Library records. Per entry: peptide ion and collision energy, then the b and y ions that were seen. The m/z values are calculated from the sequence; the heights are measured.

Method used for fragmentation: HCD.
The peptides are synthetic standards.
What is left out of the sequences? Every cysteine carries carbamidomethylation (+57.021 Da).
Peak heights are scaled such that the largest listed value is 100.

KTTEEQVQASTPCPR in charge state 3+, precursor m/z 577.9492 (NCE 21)
265.131,18 "y(4) 2+"
272.172,2 "y(2)"
315.655,4 "y(5) 2+"
359.171,12 "y(6) 2+"
408.709,13 "b(7) 2+"
432.202,2 "y(3)"
458.719,10 "y(8) 2+"
460.240,5 "b(4)"
472.738,27 "b(8) 2+"
508.253,31 "y(9) 2+"
529.255,100 "y(4)"
551.772,7 "b(10) 2+"
572.282,35 "y(10) 2+"
589.283,5 "b(5)"
602.296,4 "b(11) 2+"
630.303,18 "y(5)"
717.335,68 "y(6)"
788.372,44 "y(7)"
816.410,29 "b(7)"
916.431,13 "y(8)"
944.468,12 "b(8)"
1015.499,8 "y(9)"
1203.585,3 "b(11)"

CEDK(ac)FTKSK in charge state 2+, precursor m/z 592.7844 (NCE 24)
147.113,24 "y(1)"
234.145,66 "y(2)"
290.081,52 "b(2)"
362.240,24 "y(3)"
390.734,3 "y(6) 2+"
405.107,47 "b(3)"
448.248,12 "y(7) 2+"
463.287,36 "y(4)"
512.769,16 "y(8) 2+"
519.732,6 "b(8) 2+"
575.213,20 "b(4)"
610.356,44 "y(5)"
722.281,21 "b(5)"
780.461,42 "y(6)"
823.329,18 "b(6)"
895.488,100 "y(7)"
951.424,14 "b(7)"
1024.531,9 "y(8)"
1038.456,24 "b(8)"

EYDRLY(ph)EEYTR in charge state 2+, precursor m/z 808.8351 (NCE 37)
175.119,100 "y(1)"
276.167,34 "y(2)"
293.113,8 "b(2)"
439.230,64 "y(3)"
527.218,4 "y(7) 2+"
564.241,23 "b(4)"
568.273,47 "y(4)"
605.269,86 "y(8) 2+"
662.782,19 "y(9) 2+"
677.325,12 "b(5)"
697.315,36 "y(5)"
744.314,24 "y(10) 2+"
920.355,8 "b(6)"
940.345,57 "y(6)"
1049.398,18 "b(7)"
1053.429,57 "y(7)"
1178.440,26 "b(8)"
1341.504,9 "b(9)"
1442.551,7 "b(10)"

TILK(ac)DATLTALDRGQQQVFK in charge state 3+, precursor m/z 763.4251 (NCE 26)
147.113,3 "y(1)"
215.139,41 "b(2)"
294.181,6 "y(2)"
328.223,9 "b(3)"
393.250,1 "y(3)"
495.778,1 "y(8) 2+"
498.329,7 "b(4)"
613.356,2 "b(5)"
645.352,1 "y(11) 2+"
695.875,6 "y(12) 2+"
752.418,7 "y(13) 2+"
802.941,11 "y(14) 2+"
834.447,1 "y(7)"
838.460,24 "y(15) 2+"
895.973,87 "y(16) 2+"
981.026,72 "y(17) 2+"
990.548,2 "y(8)"
1037.568,100 "y(18) 2+"
1390.744,1 "y(12)"

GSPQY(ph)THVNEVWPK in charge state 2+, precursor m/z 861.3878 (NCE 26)
147.113,2 "y(1)"
244.166,40 "y(2)"
430.245,10 "y(3)"
529.313,4 "y(4)"
613.202,2 "b(5)"
658.356,1 "y(5)"
676.805,2 "y(10) 2+"
772.399,8 "y(6)"
789.361,100 "y(12) 2+"
832.877,4 "y(13) 2+"
851.308,2 "b(7)"
871.467,5 "y(7)"
950.377,4 "b(8)"
1008.526,7 "y(8)"
1109.574,6 "y(9)"
1193.462,4 "b(10)"
1292.531,11 "b(11)"
1352.604,2 "y(10)"
1478.610,16 "b(12)"

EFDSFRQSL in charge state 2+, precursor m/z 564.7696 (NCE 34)
132.102,39 "y(1)"
219.134,16 "y(2)"
277.118,5 "b(2)"
503.294,29 "y(4)"
650.362,36 "y(5)"
737.394,60 "y(6)"
782.347,6 "b(6)"
852.421,100 "y(7)"

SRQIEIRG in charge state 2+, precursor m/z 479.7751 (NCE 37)
232.140,8 "y(2)"
244.140,32 "b(2)"
345.224,77 "y(3)"
372.199,13 "b(3)"
442.259,11 "b(7) 2+"
474.267,41 "y(4)"
485.283,18 "b(4)"
587.351,59 "y(5)"
614.326,100 "b(5)"
715.410,63 "y(6)"
727.410,16 "b(6)"